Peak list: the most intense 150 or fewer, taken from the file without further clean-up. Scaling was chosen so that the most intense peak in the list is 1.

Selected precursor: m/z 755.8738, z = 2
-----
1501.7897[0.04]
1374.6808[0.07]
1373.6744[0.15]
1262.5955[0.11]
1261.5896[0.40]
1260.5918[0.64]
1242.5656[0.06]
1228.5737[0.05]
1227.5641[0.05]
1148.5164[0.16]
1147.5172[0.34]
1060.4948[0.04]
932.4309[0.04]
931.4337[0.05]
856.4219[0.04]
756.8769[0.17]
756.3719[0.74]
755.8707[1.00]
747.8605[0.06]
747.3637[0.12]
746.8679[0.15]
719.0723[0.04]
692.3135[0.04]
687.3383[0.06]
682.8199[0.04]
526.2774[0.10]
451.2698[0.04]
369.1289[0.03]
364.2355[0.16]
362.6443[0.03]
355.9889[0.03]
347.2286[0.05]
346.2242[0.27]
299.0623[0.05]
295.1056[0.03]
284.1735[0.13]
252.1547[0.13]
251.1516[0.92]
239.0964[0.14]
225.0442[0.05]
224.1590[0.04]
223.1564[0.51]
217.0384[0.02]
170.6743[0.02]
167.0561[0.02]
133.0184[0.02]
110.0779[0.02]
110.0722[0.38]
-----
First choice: HLLSEEFENQHK
ID confidence: high
Chemical formula: C66H99N19O22 | Calculated monoisotopic mass: 1509.7212 Da | Mass error: +7.8 ppm | Backbone bonds with an ion: 9 of 11 | Source protein: Probable methyltransferase-like protein 25 (METTL25, Q8N6Q8)
Peak labels: 110.0722 (Imm-H) | 223.1564 (a2) | 224.1590 (a2 isotope) | 251.1516 (b2) | 252.1547 (b2 isotope) | 284.1735 (y2) | 346.2242 (b3-H2O) | 347.2286 (b3-H2O isotope) | 364.2355 (b3) | 451.2698 (b4) | 526.2774 (y4) | 682.8199 (b11 2+) | 687.3383 (y11 2+) | 746.8679 (parent-H2O 2+) | 747.3637 (parent-H2O 2+ isotope) | 747.8605 (parent-H2O 2+ 2nd isotope) | 755.8707 (parent 2+) | 756.3719 (parent 2+ isotope) | 756.8769 (parent 2+ 2nd isotope) | 856.4219 (b7) | 931.4337 (y7) | 932.4309 (y7 isotope) | 1147.5172 (y9) | 1148.5164 (y9 isotope) | 1227.5641 (b10) | 1228.5737 (b10 isotope) | 1242.5656 (y10-H2O) | 1260.5918 (y10) | 1261.5896 (y10 isotope) | 1262.5955 (y10 2nd isotope) | 1373.6744 (y11) | 1374.6808 (y11 isotope)

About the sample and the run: The sample was sourced from Homo sapiens. Fragmented by HCD.